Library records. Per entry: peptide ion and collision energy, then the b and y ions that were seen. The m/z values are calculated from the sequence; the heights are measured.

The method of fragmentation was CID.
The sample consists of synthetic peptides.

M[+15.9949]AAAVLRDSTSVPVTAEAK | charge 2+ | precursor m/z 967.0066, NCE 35
- (1786.9004 30) [b(18)]
- (1715.8633 130) [b(17)]
- (1586.8207 60) [b(16)]
- (1572.8591 10) [y(15)]
- (1515.7836 50) [b(15)]
- (1473.7908 30) [y(14)]
- (1414.7358 160) [b(14)]
- (1360.7067 20) [y(13)]
- (1218.6147 1000) [b(12)]
- (1204.6056 50) [y(12)]
- (1119.5463 60) [b(11)]
- (1089.5786 130) [y(11)]
- (1032.5143 50) [b(10)]
- (1002.5466 30) [y(10)]
- (931.4666 50) [b(9)]
- (901.4989 70) [y(9)]
- (893.9538 50) [b(18)(2+)]
- (857.9703 60) [y(17)(2+)]
- (844.4346 120) [b(8)]
- (822.4518 20) [y(16)(2+)]
- (814.4669 70) [y(8)]
- (793.9140 20) [b(16)(2+)]
- (786.9332 30) [y(15)(2+)]
- (729.4076 50) [b(7)]
- (715.3985 920) [y(7)]
- (707.8716 30) [b(14)(2+)]
- (618.3457 20) [y(6)]
- (609.8110 10) [b(12)(2+)]
- (573.3065 20) [b(6)]
- (519.2773 120) [y(5)]
- (501.7769 10) [y(10)(2+)]
- (418.2296 60) [y(4)]
- (347.1925 20) [y(3)]

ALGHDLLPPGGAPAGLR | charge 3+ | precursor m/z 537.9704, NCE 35
- (1099.5895 20) [b(12)]
- (817.4567 10) [b(8)]
- (795.4471 100) [y(9)]
- (720.4039 400) [b(7)]
- (698.3944 30) [y(8)]
- (641.3729 20) [y(7)]
- (598.8248 20) [b(13)(2+)]
- (550.2984 110) [b(12)(2+)]
- (514.7798 40) [b(11)(2+)]
- (513.3143 100) [y(5)]
- (494.2358 40) [b(5)]
- (486.2691 20) [b(10)(2+)]
- (457.7584 30) [b(9)(2+)]
- (446.7536 1000) [y(10)(2+)]
- (409.2320 140) [b(8)(2+)]
- (398.2272 30) [y(9)(2+)]
- (257.1608 40) [y(5)(2+)]

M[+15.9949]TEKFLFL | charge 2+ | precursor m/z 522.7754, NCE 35
- (913.4488 620) [b(7)]
- (897.5081 20) [y(7)]
- (796.4603 110) [y(6)]
- (766.3804 820) [b(6)]
- (667.4178 70) [y(5)]
- (653.2963 60) [b(5)]
- (539.3228 30) [y(4)]
- (506.2279 50) [b(4)]
- (457.2280 1000) [b(7)(2+)]
- (392.2544 30) [y(3)]
- (383.6938 60) [b(6)(2+)]
- (378.1329 40) [b(3)]
- (279.1703 500) [y(2)]
- (249.0903 70) [b(2)]

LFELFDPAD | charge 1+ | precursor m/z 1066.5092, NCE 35
- (953.4251 20) [y(8)]
- (933.4716 550) [b(8)]
- (862.4345 40) [b(7)]
- (806.3567 110) [y(7)]
- (765.3818 1000) [b(6)]
- (677.3141 60) [y(6)]
- (650.3548 170) [b(5)]
- (564.2300 60) [y(5)]
- (503.2864 120) [b(4)]
- (417.1616 70) [y(4)]
- (390.2024 100) [b(3)]
- (302.1347 20) [y(3)]

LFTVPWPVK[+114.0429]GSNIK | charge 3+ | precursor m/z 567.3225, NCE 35
- (956.5524 70) [y(8)]
- (859.4996 10) [y(7)]
- (793.9381 60) [y(13)(2+)]
- (760.4312 10) [y(6)]
- (744.4079 10) [b(6)]
- (720.8853 1000) [b(12)(2+)]
- (669.8801 170) [y(11)(2+)]
- (663.8639 20) [b(11)(2+)]
- (620.3478 880) [b(10)(2+)]
- (558.3286 10) [b(5)]
- (478.7798 40) [y(8)(2+)]
- (461.2758 50) [b(4)]
- (374.2398 40) [y(3)]
- (362.2074 40) [b(3)]
- (261.1598 290) [b(2)]

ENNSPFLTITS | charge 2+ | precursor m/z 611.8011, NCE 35
- (1016.5048 750) [b(9)]
- (903.4207 417) [b(8)]
- (802.3730 1000) [b(7)]
- (778.4345 334) [y(7)]
- (689.2889 83) [b(6)]
- (534.3134 167) [y(5)]
- (445.1678 167) [b(4)]
- (421.2293 834) [y(4)]
- (320.1816 167) [y(3)]
- (207.0975 334) [y(2)]

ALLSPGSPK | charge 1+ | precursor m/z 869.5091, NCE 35
- (798.4720 20) [y(8)]
- (723.4036 20) [b(8)]
- (685.3879 120) [y(7)]
- (626.3508 190) [b(7)]
- (572.3038 390) [y(6)]
- (539.3188 30) [b(6)]
- (485.2718 1000) [y(5)]
- (388.2191 20) [y(4)]
- (385.2445 40) [b(4)]
- (331.1976 60) [y(3)]
- (298.2125 10) [b(3)]
- (244.1656 10) [y(2)]

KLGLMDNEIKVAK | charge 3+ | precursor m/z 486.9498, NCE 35
- (1014.5289 30) [b(9)]
- (916.5098 30) [y(8)]
- (901.4448 70) [b(8)]
- (801.4828 30) [y(7)]
- (772.4022 30) [b(7)]
- (687.4399 30) [y(6)]
- (665.8736 1000) [y(12)(2+)]
- (658.3593 170) [b(6)]
- (656.8683 170) [b(12)(2+)]
- (621.3497 50) [b(11)(2+)]
- (609.3315 390) [y(11)(2+)]
- (580.8208 50) [y(10)(2+)]
- (558.3973 120) [y(5)]
- (543.3323 30) [b(5)]
- (524.2788 70) [y(9)(2+)]
- (458.7585 30) [y(8)(2+)]
- (451.2260 30) [b(8)(2+)]
- (445.3133 90) [y(4)]
- (412.2918 40) [b(4)]
- (401.2451 240) [y(7)(2+)]
- (317.2183 70) [y(3)]
- (299.2078 30) [b(3)]
- (279.7023 80) [y(5)(2+)]
- (242.1863 30) [b(2)]
- (218.1499 30) [y(2)]
- (147.1128 10) [y(1)]

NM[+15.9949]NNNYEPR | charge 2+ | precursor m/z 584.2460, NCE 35
- (993.3730 50) [b(8)]
- (906.4064 540) [y(7)]
- (896.3203 300) [b(7)]
- (792.3635 160) [y(6)]
- (767.2777 140) [b(6)]
- (678.3206 160) [y(5)]
- (604.2144 50) [b(5)]
- (564.2776 180) [y(4)]
- (527.2245 180) [y(8)(2+)]
- (490.1714 80) [b(4)]
- (453.7068 20) [y(7)(2+)]
- (401.2143 380) [y(3)]
- (376.1285 20) [b(3)]
- (272.1717 1000) [y(2)]
- (262.0856 160) [b(2)]
- (175.1190 60) [y(1)]

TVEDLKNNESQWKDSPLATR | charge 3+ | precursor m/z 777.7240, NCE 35
- (1130.5323 30) [b(10)]
- (1115.5586 30) [y(19)(2+)]
- (1079.0266 30) [b(19)(2+)]
- (1073.5739 20) [y(9)]
- (1066.0244 820) [y(18)(2+)]
- (1043.5004 40) [b(9)]
- (1028.5027 90) [b(18)(2+)]
- (1001.5031 330) [y(17)(2+)]
- (992.9842 70) [b(17)(2+)]
- (943.9896 220) [y(16)(2+)]
- (936.4421 50) [b(16)(2+)]
- (887.4945 280) [y(8)]
- (844.3997 150) [b(14)(2+)]
- (823.4001 100) [y(14)(2+)]
- (800.4149 40) [b(7)]
- (786.8863 20) [b(13)(2+)]
- (766.3786 140) [y(13)(2+)]
- (759.3995 1000) [y(7)]
- (709.3572 40) [y(12)(2+)]
- (686.3719 70) [b(6)]
- (644.3726 380) [y(6)]
- (629.7991 60) [b(11)(2+)]
- (601.3198 20) [y(10)(2+)]
- (565.7698 20) [b(10)(2+)]
- (558.2770 100) [b(5)]
- (557.3406 260) [y(5)]
- (537.2905 40) [y(9)(2+)]
- (522.2538 30) [b(9)(2+)]
- (460.2878 20) [y(4)]
- (457.7325 20) [b(8)(2+)]
- (445.1929 60) [b(4)]
- (347.2037 50) [y(3)]
- (343.6896 10) [b(6)(2+)]
- (330.1660 30) [b(3)]
- (276.1666 40) [y(2)]

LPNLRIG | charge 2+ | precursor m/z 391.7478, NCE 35
- (669.4042 130) [y(6)]
- (594.3722 20) [b(5)]
- (572.3515 220) [y(5)]
- (458.3085 40) [y(4)]
- (354.2318 80) [b(6)(2+)]
- (345.2245 40) [y(3)]
- (335.2057 1000) [y(6)(2+)]
- (325.1870 20) [b(3)]
- (297.6897 20) [b(5)(2+)]
- (286.6794 30) [y(5)(2+)]
- (211.1441 60) [b(2)]
- (189.1234 10) [y(2)]

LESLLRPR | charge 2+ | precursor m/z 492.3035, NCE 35
- (809.4880 40) [b(7)]
- (741.4730 110) [y(6)]
- (712.4352 110) [b(6)]
- (654.4410 20) [y(5)]
- (541.3569 60) [y(4)]
- (443.2500 20) [b(4)]
- (435.7614 80) [y(7)(2+)]
- (428.2728 70) [y(3)]
- (371.2401 1000) [y(6)(2+)]
- (330.1660 60) [b(3)]
- (327.7241 40) [y(5)(2+)]
- (272.1717 130) [y(2)]
- (271.1821 20) [y(4)(2+)]
- (243.1339 90) [b(2)]
- (175.1190 40) [y(1)]